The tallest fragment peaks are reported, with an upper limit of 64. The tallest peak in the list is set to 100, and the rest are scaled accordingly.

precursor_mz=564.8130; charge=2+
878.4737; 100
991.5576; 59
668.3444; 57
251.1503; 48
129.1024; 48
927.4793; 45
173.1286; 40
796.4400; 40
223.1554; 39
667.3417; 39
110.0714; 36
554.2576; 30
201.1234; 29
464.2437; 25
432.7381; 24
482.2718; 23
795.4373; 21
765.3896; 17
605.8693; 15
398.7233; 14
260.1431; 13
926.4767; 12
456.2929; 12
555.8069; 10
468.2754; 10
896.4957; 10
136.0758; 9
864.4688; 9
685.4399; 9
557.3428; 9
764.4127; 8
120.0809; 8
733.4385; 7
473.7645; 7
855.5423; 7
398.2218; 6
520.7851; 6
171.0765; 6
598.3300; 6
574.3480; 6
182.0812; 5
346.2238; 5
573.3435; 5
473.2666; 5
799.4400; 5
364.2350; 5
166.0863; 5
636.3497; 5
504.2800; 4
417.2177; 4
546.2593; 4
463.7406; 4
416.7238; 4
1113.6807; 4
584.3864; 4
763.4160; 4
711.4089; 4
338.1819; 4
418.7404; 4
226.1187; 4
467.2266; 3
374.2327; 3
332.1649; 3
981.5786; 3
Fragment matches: immonium H 110.0714; immonium F 120.0809; y1 166.0863; a2 223.1554; b2 251.1503; b3-H2O 346.2238; b3 364.2350; b7++ 432.7381; b8-H2O++ 473.2666; b8++ 482.2718; precursor-H2O++ 555.8069; y5 636.3497; y6 765.3896; b7 864.4688; y7 878.4737; y8 991.5576
Best candidate: HLIERSQVF
Reliability: high, 99%
Formula: C51H81N15O14; Theoretical neutral mass: 1127.6087 Da; Mass error: +2.4 ppm; Intensity explained: 39%; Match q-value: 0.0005; Stretches of unproven order: R5-Q7

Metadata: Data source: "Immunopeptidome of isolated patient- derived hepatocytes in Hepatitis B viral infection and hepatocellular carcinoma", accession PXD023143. organism=Homo sapiens. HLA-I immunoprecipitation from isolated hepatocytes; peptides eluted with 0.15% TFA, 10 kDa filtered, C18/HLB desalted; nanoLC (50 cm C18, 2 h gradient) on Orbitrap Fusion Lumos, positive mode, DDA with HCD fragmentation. Conditions of this sample: extract: HLA-I bound peptides (immunoprecipitation). Peptides analyzed as is, no protease digest. Acquisition: HCD on Orbitrap Fusion Lumos.